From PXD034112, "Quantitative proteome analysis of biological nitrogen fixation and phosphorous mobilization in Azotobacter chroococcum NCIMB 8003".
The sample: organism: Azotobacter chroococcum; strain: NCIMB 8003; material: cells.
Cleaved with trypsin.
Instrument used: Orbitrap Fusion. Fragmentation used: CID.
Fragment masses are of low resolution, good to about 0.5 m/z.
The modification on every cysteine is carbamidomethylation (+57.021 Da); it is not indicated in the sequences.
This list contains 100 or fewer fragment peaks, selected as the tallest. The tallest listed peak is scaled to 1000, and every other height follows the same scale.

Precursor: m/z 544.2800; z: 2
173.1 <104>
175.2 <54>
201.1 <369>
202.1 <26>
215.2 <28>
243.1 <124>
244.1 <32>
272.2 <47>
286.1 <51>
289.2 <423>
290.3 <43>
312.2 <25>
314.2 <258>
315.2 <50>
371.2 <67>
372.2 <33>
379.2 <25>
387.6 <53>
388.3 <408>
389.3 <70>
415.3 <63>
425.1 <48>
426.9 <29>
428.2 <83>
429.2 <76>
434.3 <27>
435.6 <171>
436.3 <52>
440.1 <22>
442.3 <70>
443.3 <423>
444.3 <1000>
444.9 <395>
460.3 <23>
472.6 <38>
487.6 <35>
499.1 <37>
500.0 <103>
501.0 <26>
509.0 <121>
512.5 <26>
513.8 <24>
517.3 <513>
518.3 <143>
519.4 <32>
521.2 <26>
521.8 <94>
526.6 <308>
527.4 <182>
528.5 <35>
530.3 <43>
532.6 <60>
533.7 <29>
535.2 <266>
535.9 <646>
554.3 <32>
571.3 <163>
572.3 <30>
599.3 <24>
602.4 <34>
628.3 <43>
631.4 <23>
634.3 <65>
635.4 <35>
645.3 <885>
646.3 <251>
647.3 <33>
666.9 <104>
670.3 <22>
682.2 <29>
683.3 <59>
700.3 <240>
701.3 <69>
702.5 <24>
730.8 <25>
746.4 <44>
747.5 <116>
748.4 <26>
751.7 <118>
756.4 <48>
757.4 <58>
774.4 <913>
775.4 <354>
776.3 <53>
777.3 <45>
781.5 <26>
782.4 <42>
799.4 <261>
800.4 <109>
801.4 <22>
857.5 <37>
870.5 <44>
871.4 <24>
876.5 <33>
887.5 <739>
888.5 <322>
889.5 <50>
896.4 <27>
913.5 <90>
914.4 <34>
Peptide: AEIEQEVNR, 0.99
PTMs: none
Precursor error: +13.7 ppm
Matched intensity: 69%
Assigned peaks: 444.3 [y7^2], 774.4 [y6], 645.3 [y5], 887.5 [y7], 517.3 [y4], 443.3 [b4], 289.2 [y2], 388.3 [y3], 201.1 [b2], 775.4 [y6+i], 888.5 [y7+i], 535.2 [p-18^2], 799.4 [b7], 314.2 [b3], 646.3 [y5+i], 700.3 [b6], 571.3 [b5], 518.3 [y4+i], 509.0 [y8^2], 800.4 [b7+i], 173.1 [a2], 500.0 [y8-18^2], 913.5 [b8], 389.3 [y3+i], 701.3 [b6+i], 371.2 [y3-17], 683.3 [b6-17], 757.4 [y6-17], 175.2 [y1], 756.4 [y6-18], 272.2 [y2-17], 870.5 [y7-17], 782.4 [b7-17], 914.4 [b8+i], 554.3 [b5-17], 572.3 [b5+i], 896.4 [b8-17], 781.5 [b7-18], 871.4 [y7-17+i]